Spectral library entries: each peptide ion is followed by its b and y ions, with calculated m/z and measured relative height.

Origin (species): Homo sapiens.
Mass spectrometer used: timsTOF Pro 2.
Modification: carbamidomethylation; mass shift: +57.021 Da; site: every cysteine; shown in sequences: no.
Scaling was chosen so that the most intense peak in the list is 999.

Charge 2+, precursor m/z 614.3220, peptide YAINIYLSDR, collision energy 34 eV
235.108 635 b2
290.146 738 y2
348.192 510 b3
377.178 793 y3
462.235 352 b4
490.262 407 y4
575.319 210 b5
653.325 493 y5
766.409 433 y6
880.452 999 y7
993.536 291 y8
1064.573 244 y9

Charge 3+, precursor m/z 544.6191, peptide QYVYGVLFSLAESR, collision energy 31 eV
262.151 232 y2
391.194 347 y3
391.198 232 b3
462.231 999 y4
511.287 94 y9++
575.315 460 y5
611.282 574 b5
662.347 399 y6
710.351 180 b6
809.415 285 y7
823.435 100 b7
922.499 199 y8
1021.568 189 y9

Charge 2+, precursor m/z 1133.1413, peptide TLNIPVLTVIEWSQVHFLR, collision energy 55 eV
288.203 519 y2
329.182 999 b3
435.271 126 y3
442.266 835 b4
539.319 525 b5
572.330 367 y4
638.387 468 b6
671.399 468 y5
751.471 619 b7
799.457 316 y6
852.519 493 b8
886.489 316 y7
951.587 424 b9
1064.671 322 b10
1072.569 544 y8
1193.714 63 b11
1201.611 145 y9
1314.695 582 y10
1413.764 405 y11